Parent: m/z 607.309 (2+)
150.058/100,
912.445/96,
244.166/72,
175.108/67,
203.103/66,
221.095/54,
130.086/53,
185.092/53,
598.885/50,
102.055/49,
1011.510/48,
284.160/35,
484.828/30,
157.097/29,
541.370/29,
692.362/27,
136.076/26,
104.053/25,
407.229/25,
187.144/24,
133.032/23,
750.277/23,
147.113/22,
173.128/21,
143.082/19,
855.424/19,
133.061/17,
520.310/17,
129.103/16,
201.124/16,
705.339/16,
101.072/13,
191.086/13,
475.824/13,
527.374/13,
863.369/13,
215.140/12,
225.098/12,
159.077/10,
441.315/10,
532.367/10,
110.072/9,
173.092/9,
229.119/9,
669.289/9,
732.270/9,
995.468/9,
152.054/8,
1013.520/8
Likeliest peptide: TTVGYGDIYPK (confidence 99%)
PTMs: none
Elemental formula: C56H84N12O18
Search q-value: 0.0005
Neutral mass: 1212.603 Da
Peptide ends: one end was not made by the enzyme
Peak assignments:
150.058/100 [unknown],
912.445/96 [y8],
244.166/72 [y2],
175.108/67 [a2],
203.103/66 [b2],
221.095/54 [unknown],
130.086/53 [y1-NH3],
185.092/53 [b2-H2O],
598.885/50 [unknown],
102.055/49 [unknown],
1011.510/48 [y9],
284.160/35 [b3-H2O],
484.828/30 [unknown],
157.097/29 [int. VG],
541.370/29 [unknown],
692.362/27 [y6],
136.076/26 [imm Y],
104.053/25 [unknown],
407.229/25 [y3],
187.144/24 [unknown],
133.032/23 [unknown],
750.277/23 [unknown],
147.113/22 [y1],
173.128/21 [int. TV-CO],
143.082/19 [unknown],
855.424/19 [y7],
133.061/17 [unknown],
520.310/17 [y4],
129.103/16 [y1-H2O],
201.124/16 [int. TV],
705.339/16 [unknown],
101.072/13 [unknown],
191.086/13 [unknown],
475.824/13 [unknown],
527.374/13 [unknown],
863.369/13 [unknown],
215.140/12 [unknown],
225.098/12 [unknown],
159.077/10 [unknown],
441.315/10 [unknown],
532.367/10 [unknown],
110.072/9 [unknown],
173.092/9 [unknown],
229.119/9 [int. DI],
669.289/9 [unknown],
732.270/9 [unknown],
995.468/9 [unknown],
152.054/8 [unknown],
1013.520/8 [unknown]

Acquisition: Derived from Mus musculus. Recorded for this sample: material: brain. The protease used was trypsin. What were the spectra measured on? Q Exactive.